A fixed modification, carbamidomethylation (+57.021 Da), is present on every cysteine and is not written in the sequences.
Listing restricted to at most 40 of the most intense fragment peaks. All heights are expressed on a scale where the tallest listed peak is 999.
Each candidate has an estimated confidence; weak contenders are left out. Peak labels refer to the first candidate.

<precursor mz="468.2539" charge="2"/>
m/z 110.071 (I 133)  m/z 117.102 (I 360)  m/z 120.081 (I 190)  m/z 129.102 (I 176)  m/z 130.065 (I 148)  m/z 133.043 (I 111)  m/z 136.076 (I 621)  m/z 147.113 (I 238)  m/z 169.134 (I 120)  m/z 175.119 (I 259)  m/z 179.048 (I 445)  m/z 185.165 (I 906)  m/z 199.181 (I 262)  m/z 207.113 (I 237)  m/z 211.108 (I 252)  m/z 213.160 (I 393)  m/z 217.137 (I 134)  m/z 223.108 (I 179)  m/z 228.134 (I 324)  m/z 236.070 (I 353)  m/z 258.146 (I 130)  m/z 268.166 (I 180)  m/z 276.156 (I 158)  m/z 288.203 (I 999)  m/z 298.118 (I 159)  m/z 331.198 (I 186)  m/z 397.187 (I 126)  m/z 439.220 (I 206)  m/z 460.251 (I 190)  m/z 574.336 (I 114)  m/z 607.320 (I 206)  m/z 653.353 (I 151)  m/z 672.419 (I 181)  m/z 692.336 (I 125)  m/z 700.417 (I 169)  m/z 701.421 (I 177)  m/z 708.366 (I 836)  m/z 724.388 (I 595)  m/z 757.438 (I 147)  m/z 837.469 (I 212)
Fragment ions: 288.203 [y2] | 708.366 [y6] | 228.134 [b2] | 175.119 [y1] | 211.108 [b2-NH3] | 607.320 [y5] | 120.081 [F immonium] | 460.251 [y4]
First choice: VQTFGDLR (0.90)
Calculated monoisotopic mass: 934.4872 Da
Error: +6.4 ppm
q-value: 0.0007
Measured neutral mass: 934.493 Da
Residues whose order the peaks leave open: V1-Q2, G5-D6

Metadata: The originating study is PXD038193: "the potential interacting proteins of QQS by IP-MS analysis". Source species: Arabidopsis thaliana. Conditions of this sample: material: anthers; time: flower stage 12-15; genotype: QQS overexpression (35S:QQS-GFP); extract: anti-GFP immunoprecipitation. The digesting enzyme was trypsin. Peptides were fragmented with HCD and the spectra were recorded on LTQ.